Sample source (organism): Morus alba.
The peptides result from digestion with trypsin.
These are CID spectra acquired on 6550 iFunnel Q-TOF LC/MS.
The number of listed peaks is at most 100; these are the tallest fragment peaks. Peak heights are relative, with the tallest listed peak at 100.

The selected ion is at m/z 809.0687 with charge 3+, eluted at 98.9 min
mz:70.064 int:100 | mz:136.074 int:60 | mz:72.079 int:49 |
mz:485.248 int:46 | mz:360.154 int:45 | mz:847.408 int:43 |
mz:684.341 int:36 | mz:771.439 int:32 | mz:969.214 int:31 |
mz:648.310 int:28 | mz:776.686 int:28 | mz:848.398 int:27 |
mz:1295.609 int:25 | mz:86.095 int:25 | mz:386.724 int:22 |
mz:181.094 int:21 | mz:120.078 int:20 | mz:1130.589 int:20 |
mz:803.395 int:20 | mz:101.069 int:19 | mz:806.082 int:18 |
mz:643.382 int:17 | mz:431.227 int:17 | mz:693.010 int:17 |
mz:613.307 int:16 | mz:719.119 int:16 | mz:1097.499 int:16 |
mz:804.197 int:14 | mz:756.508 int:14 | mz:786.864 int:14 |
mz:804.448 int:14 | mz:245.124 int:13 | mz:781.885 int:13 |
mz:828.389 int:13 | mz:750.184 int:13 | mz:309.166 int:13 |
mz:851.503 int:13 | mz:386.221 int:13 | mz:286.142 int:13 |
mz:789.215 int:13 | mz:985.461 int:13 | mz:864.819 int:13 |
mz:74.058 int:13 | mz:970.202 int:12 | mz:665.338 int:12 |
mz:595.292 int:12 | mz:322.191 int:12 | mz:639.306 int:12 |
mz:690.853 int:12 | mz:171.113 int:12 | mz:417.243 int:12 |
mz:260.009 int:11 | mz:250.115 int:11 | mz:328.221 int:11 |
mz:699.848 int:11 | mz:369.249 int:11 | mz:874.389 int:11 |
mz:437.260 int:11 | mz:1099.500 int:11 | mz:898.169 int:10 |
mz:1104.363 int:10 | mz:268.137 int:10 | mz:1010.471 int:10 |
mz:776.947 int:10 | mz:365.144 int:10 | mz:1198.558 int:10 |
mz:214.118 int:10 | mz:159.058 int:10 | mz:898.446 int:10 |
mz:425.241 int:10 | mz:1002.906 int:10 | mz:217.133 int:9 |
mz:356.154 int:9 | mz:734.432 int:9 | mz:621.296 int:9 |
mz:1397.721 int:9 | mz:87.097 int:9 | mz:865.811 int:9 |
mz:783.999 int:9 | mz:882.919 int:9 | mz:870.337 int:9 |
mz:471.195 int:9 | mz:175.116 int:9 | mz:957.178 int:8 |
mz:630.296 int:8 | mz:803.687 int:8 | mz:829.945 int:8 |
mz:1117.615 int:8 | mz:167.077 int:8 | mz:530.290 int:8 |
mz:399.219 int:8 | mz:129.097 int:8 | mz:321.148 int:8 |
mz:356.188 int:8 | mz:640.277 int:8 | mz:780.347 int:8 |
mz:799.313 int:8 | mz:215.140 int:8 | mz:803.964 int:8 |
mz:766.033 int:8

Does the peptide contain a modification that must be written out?
None to report.

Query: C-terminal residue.
Arginine (R)

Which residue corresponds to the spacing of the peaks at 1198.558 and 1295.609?
The step is 97.051; proline (P) has residue mass 97.053 and matches it.

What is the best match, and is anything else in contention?
LPSFVVQPFDPTSYYAQFYR
Certainty: 0.99

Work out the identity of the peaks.
70.064 -> P immonium, 72.079 -> V immonium, 86.095 -> L/I immonium, 101.069 -> Q immonium, 120.078 -> F immonium, 136.074 -> Y immonium, 175.116 -> y1, 360.154 -> internal PFD, 431.227 -> internal PSFV, 485.248 -> y3, 613.307 -> y4, 639.306 -> y10-18(2+), 643.382 -> b6, 648.310 -> y10(2+), 684.341 -> y5, 771.439 -> b7, 803.395 -> prec-17(3+), 847.408 -> y6, 882.919 -> y14-18(2+), 1010.471 -> y7, 1097.499 -> y8, 1099.500 -> y18-17(2+), 1130.589 -> b10, 1198.558 -> y9, 1295.609 -> y10, 1397.721 -> b13-18